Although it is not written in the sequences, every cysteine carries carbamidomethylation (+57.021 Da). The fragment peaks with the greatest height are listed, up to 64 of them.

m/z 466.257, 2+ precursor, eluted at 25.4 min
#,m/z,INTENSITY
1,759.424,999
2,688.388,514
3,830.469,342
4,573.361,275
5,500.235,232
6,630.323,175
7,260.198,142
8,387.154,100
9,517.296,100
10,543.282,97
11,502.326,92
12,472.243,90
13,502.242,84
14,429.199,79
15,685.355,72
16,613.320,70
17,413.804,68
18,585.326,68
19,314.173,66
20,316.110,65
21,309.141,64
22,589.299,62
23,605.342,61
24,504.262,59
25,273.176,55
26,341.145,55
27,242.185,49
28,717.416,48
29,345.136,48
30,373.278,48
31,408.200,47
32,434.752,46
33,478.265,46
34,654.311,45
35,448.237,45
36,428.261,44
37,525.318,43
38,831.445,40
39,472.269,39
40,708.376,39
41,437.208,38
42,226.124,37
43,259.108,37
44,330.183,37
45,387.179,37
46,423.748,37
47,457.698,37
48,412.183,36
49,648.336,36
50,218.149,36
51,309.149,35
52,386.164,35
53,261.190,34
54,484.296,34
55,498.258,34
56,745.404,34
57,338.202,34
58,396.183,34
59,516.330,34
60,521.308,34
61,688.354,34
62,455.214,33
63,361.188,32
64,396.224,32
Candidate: TAADAELLK (99%)
Mods: none
Elemental formula: C40H70N10O15
Calculated mass: 930.5022 Da
Bonds covered: 7 of 8
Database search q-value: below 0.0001
Taxon: Caulobacter vibrioides
Measured neutral mass: 930.499 Da
Matched peaks:
- y2-18, 242.185
- y2, 260.198
- int AEL, 314.173
- b4-18, 341.145
- y3, 373.278
- int ADAE, 387.154
- b5-18, 412.183
- int DAEL, 429.199
- y4, 502.326
- y5, 573.361
- b7-18, 654.311
- y6, 688.388
- y7, 759.424
- y8, 830.469

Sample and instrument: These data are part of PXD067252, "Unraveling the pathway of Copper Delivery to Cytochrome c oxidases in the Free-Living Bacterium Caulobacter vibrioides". The specimen is from Caulobacter vibrioides NA1000. Experimental condition: strain: NA1000; material: whole cells. Enzyme: trypsin. Measured on timsTOF Pro.